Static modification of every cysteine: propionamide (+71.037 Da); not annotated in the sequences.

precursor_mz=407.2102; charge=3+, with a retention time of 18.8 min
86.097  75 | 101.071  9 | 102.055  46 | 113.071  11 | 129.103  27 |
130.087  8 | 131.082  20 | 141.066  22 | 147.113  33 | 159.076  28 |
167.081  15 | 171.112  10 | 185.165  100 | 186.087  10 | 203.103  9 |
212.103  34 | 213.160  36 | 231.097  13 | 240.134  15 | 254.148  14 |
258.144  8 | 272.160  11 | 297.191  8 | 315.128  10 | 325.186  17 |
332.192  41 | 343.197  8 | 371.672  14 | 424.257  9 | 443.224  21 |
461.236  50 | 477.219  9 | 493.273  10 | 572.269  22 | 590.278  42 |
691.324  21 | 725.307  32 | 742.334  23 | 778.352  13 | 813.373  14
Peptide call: VLGTASTEEGQK (secure)
PTMs: none
Calculated monoisotopic mass: 1218.6092 Da
Precursor error: -0.3 ppm
Backbone bonds with an ion: 7 of 11
Measured neutral mass: 1218.609 Da
Stretches of unproven order: V1-L2, G3-A5, G10-Q11
Fragment assignments:
86.097  75 <immonium L/I> | 101.071  9 <immonium Q> | 102.055  46 <immonium E> | 113.071  11 <?> | 129.103  27 <y1-H2O> |
130.087  8 <y1-NH3> | 131.082  20 <int(GT-CO)> | 141.066  22 <int(GT-H2O)> | 147.113  33 <y1> | 159.076  28 <int(GT)> |
167.081  15 <?> | 171.112  10 <int(LG)> | 185.165  100 <a2> | 186.087  10 <int(GQ)> | 203.103  9 <int(TE-CO)> |
212.103  34 <?> | 213.160  36 <b2> | 231.097  13 <int(TE)> | 240.134  15 <?> | 254.148  14 <int(LGT-H2O)> |
258.144  8 <y2-NH3> | 272.160  11 <int(LGT)> | 297.191  8 <?> | 315.128  10 <int(EGQ)> | 325.186  17 <?> |
332.192  41 <y3> | 343.197  8 <int(LGTA)> | 371.672  14 <?> | 424.257  9 <b5-H2O> | 443.224  21 <y4-H2O> |
461.236  50 <y4> | 477.219  9 <?> | 493.273  10 <?> | 572.269  22 <y5-H2O> | 590.278  42 <y5> |
691.324  21 <y6> | 725.307  32 <?> | 742.334  23 <?> | 778.352  13 <y7> | 813.373  14 <?>

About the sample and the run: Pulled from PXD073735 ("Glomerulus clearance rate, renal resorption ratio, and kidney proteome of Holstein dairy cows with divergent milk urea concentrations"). Organism(s): Bos taurus. Sample conditions: strain: German Holstein; material: kidney cortex and medulla; medium: total mixed ration, 15% crude protein. Digest: trypsin. MS/MS acquired on Q Exactive HF.